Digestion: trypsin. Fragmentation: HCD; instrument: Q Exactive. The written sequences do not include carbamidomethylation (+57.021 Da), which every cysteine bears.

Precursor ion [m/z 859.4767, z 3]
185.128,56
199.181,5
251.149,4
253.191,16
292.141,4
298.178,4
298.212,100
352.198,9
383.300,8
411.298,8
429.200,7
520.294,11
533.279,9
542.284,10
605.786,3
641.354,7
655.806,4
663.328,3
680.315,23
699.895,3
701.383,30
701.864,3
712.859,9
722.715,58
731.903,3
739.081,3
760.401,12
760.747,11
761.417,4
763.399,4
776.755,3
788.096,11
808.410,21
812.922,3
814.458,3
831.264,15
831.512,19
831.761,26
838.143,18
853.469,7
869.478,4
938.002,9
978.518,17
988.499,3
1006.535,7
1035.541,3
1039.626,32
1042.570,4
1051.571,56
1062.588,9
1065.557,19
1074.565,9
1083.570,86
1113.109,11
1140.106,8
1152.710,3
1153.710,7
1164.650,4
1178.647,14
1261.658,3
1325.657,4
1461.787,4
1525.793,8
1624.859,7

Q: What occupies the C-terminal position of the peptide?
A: It is arginine (R).

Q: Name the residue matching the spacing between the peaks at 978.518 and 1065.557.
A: They sit 87.039 apart, and that matches serine (S) (residue mass 87.032).

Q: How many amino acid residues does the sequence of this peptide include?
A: 23 amino acid residues.

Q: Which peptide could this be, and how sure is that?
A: ALLLPGHHLVTVM(ox)LSGIKCPTFR
Match confidence: 99%

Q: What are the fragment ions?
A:
298.212 b3
1083.570 y19²⁺
1051.571 y19-CH4SO²⁺
185.128 b2
680.315 y5
808.410 y6
1065.557 y9
838.143 precursor-CH4SO³⁺
978.518 y8
1178.647 y10
520.294 y4
542.284 int. PGHHL
712.859 y12²⁺
1074.565 y19-H2O²⁺
533.279 y9²⁺
938.002 y16²⁺
1140.106 y20²⁺
411.298 b4
383.300 a4
1525.793 y13
853.469 precursor-H2O³⁺
1624.859 y14
1006.535 y17²⁺
641.354 int. PGHHLV
429.200 int. PGHH
1325.657 y11
1461.787 y13-CH4SO
292.141 int. PGH
763.399 y13²⁺
869.478 y15²⁺
251.149 int. HL
1152.710 b11
812.922 y14²⁺
663.328 y11²⁺
699.895 b13²⁺